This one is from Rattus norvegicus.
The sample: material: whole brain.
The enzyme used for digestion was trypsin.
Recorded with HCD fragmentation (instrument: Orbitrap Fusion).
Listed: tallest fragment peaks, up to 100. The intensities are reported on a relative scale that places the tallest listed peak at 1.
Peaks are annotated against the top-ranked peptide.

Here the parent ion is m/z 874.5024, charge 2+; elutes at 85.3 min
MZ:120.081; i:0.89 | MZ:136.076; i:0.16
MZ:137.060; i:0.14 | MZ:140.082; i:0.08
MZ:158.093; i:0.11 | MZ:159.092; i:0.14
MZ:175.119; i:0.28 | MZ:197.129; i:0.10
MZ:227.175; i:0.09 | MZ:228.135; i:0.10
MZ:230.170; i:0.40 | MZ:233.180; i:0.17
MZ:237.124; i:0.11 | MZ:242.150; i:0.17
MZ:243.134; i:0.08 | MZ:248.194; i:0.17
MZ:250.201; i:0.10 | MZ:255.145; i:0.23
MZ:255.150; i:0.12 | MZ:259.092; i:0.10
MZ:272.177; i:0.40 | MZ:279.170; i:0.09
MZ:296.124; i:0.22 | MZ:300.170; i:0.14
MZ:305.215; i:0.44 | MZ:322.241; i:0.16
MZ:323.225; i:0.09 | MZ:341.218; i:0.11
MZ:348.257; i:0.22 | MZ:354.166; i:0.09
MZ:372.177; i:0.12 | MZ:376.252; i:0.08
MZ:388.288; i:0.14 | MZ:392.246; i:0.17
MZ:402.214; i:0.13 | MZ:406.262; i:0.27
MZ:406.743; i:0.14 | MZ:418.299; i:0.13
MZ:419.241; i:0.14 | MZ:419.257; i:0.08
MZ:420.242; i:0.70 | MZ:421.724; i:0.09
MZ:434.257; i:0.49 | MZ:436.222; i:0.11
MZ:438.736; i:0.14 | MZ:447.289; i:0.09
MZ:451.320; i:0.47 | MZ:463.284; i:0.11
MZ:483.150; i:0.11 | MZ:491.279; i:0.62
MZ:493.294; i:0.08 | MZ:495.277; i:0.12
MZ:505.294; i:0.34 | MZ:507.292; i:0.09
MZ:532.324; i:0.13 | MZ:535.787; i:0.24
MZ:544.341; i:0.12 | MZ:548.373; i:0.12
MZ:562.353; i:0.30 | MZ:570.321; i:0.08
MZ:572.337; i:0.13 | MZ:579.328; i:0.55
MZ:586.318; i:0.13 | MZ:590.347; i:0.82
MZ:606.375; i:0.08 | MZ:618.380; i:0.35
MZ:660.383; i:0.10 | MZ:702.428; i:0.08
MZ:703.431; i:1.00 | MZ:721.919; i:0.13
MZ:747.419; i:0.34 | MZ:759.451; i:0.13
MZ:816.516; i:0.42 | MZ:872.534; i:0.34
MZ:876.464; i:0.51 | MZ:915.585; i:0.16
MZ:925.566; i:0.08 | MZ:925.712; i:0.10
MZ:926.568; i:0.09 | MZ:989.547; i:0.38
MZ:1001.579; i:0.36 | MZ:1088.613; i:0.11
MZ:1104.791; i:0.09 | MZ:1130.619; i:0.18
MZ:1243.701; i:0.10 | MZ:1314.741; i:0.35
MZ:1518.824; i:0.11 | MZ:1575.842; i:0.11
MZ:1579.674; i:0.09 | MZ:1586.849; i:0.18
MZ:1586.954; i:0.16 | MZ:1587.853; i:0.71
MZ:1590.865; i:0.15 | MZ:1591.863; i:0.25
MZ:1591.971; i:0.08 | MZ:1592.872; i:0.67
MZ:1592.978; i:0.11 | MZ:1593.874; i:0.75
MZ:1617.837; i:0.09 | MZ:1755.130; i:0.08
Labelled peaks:
175.119,y1 +R
419.241,y3 +FP
532.324,y4 +L
660.383,y5 +Q
759.451,y6 +V
872.534,y7 +L
1001.579,y8 +E
1130.619,y9 +E
1243.701,y10 +I
1314.741,y11 +A
434.257,b1 +(+304.21)-E
505.294,b2 +A
618.380,b3 +I
747.419,b4 +E
876.464,b5 +E
989.547,b6 +L
1088.613,b7 +V
158.093,y1-NH3
255.145,y2-NH3
402.214,y3-NH3
406.262,a1
341.218,LVQ internal
354.166,IEE-H2O internal
372.177,IEE internal
120.081,immonium F
305.215,tag ion
Rank 1: (+304.21)-EAIEELVQLFPR
Assignment confidence: 0.99
Theoretical neutral mass: 1746.9841 Da | Precursor mass error: +3.5 ppm | Intensity explained: 32% | Backbone bonds with an ion: 10 of 11 | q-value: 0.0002 | Observed mass: 1746.990 Da | Order not fixed by the main ion series: F10-P11